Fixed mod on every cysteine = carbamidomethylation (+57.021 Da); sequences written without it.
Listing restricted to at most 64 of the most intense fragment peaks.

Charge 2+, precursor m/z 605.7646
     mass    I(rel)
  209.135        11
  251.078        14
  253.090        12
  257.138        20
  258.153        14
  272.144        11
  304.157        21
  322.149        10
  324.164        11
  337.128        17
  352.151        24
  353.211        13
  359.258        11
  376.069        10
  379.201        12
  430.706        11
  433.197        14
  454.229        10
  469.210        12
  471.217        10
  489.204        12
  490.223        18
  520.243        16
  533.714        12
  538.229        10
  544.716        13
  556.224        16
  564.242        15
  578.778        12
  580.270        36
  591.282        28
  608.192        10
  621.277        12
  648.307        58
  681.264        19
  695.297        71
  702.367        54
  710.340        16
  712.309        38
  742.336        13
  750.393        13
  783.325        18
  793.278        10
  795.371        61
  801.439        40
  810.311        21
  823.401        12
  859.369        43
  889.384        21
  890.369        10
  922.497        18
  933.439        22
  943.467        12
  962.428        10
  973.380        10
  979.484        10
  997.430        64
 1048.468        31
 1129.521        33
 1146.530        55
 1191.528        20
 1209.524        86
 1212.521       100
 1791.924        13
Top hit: VDHFGFADM(ox)R (prob. 90%)
Precursor error: -7.5 ppm | Share of listed intensity explained: 21% | Bond coverage: 4 of 9 | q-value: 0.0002 | Precursor neutral mass: 1209.515 Da
Peak annotations: 795.37 is y7-64; 648.31 is y6-64; 859.37 is y7; 712.31 is y6; 591.28 is y5-64; 889.38 is b8; 556.22 is y9^2; 258.15 is y2-64; 324.16 is a3; 538.23 is b5-18; 322.15 is y2

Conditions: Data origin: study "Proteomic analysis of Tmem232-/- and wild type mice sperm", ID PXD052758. In terms of species, the sample is from Mus musculus. Sample conditions: material: sperm from caudal epididymis; time: 8 weeks old; multiplexed genotypes: Tmem232 knockout and wild type. Protease for the digest: trypsin. The measurements were made on timsTOF Pro. These are deconvoluted peaks, so an ion of higher charge, the precursor included, can appear at its 1+ m/z.